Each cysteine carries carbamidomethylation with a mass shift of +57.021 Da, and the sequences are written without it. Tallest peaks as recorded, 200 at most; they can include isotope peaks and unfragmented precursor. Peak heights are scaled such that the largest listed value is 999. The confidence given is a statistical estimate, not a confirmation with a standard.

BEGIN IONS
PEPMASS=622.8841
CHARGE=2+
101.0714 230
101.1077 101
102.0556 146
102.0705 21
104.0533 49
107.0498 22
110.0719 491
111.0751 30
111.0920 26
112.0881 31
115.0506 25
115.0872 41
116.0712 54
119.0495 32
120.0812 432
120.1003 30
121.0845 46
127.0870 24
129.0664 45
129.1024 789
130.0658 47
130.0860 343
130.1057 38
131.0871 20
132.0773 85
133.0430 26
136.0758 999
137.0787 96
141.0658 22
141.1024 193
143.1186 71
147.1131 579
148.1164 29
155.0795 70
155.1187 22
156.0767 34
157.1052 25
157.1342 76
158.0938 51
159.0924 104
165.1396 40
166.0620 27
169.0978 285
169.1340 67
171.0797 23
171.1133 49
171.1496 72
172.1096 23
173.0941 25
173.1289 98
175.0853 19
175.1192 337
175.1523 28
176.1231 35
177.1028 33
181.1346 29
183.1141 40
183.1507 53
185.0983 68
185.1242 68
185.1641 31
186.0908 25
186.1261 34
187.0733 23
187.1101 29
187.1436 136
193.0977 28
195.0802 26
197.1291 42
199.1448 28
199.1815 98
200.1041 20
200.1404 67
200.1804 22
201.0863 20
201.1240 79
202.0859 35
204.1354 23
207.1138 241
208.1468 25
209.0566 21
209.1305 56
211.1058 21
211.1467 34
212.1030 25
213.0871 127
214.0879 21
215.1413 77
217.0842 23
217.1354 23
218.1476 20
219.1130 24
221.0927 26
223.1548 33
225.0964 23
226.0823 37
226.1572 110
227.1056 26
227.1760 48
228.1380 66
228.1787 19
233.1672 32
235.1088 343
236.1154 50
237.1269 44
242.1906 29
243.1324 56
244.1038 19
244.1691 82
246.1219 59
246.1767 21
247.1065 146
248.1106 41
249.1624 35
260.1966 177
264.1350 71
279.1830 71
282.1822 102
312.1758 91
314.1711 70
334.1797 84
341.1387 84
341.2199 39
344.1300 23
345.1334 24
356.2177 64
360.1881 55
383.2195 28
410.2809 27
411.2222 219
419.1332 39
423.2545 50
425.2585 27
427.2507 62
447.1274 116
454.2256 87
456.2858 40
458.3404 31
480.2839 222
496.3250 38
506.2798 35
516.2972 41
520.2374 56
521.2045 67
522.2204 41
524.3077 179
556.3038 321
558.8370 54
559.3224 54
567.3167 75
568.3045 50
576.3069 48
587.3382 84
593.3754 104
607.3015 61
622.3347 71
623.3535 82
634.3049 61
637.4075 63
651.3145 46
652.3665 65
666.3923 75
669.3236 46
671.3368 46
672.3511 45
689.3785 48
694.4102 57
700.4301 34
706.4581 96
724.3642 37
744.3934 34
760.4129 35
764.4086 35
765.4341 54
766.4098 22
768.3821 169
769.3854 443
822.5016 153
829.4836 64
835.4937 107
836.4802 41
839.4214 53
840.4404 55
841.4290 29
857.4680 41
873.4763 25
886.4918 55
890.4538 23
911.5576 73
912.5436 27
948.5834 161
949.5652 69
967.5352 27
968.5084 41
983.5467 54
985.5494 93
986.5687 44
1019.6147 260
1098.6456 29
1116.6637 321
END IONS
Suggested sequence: KPALELLGYLK
Certainty: 99%
Modified residues: none | Chemical formula: C60H101N13O15 | Theoretical neutral mass: 1243.7540 Da | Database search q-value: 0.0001 | Order not shown by the fragments: none
Identified fragments: 147.1131: y1, 260.1966: y2, 423.2545: y3, 480.2839: y4, 593.3754: y5, 706.4581: y6, 835.4937: y7, 948.5834: y8, 1019.6147: y9, 1116.6637: y10, 558.8370: y10++, 226.1572: b2, 410.2809: b4, 822.5016: b8, 1098.6456: b10, 129.1024: y1-H2O, 130.0860: y1-NH3, 208.1468: b2-H2O, 209.1305: b2-NH3, 279.1830: b3-H2O, 101.1077: a1, 282.1822: internal PAL, 314.1711: internal ALE, 356.2177: internal LEL, 411.2222: internal PALE, 524.3077: internal PALEL, 102.0556: imm. E, 136.0758: imm. Y, 130.1057: y1-H2O isotope, 137.0787: imm. Y isotope, 148.1164: y1 isotope

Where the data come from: Taxonomy: Rattus norvegicus. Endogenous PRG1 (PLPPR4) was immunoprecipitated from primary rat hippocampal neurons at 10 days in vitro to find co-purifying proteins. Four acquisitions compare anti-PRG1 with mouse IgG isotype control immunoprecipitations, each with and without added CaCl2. Sample conditions: material: primary hippocampal neurons, immunoprecipitate; time: 10 days in vitro. Enzyme used for proteolysis: trypsin. These spectra were measured on Q Exactive HF-X. Fragment peaks have been charge-reduced to 1+ wherever their charge could be determined.